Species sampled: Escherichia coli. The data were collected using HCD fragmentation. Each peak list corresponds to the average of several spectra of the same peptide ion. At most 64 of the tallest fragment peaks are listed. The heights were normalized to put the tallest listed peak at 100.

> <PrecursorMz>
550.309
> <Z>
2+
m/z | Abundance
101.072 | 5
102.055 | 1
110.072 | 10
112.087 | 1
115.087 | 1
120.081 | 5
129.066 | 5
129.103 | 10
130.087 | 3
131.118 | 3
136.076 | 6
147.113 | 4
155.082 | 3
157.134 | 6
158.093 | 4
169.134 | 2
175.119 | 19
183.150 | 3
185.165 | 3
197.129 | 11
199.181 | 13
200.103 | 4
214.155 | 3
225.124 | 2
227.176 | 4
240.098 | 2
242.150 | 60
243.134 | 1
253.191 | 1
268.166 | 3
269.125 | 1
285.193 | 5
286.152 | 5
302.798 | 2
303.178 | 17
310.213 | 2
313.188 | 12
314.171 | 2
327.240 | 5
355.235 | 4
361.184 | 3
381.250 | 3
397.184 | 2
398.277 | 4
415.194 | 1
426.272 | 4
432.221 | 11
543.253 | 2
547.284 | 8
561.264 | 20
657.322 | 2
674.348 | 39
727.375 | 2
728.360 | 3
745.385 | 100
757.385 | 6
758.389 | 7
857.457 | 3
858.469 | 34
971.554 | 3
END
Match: GALIALEEQR
Confidence in the match: high, 99%
PTMs: none; Elemental formula: C47H82N14O16; Calculated mass: 1098.6033 Da; Matched intensity: 74%; Order not shown by the fragments: G1-A2
Fragment assignments: 175.119 = y1 +R, 303.178 = y2 +Q, 432.221 = y3 +E, 561.264 = y4 +E, 674.348 = y5 +L, 745.385 = y6 +A, 858.469 = y7 +I, 971.554 = y8 +L, 129.066 = b2 +GA, 242.150 = b3 +L, 355.235 = b4 +I, 426.272 = b5 +A, 158.093 = y1-NH3, 286.152 = y2-NH3, 415.194 = y3-NH3, 543.253 = y4-H2O, 657.322 = y5-NH3, 727.375 = y6-H2O, 728.360 = y6-NH3, 101.072 = a2, 214.155 = a3, 327.240 = a4, 398.277 = a5, 199.181 = int. LI-CO, 225.124 = int. LE-H2O, 227.176 = int. LI, 243.134 = int. LE, 314.171 = int. ALE, 102.055 = E immonium, 112.087 = R-NH3 immonium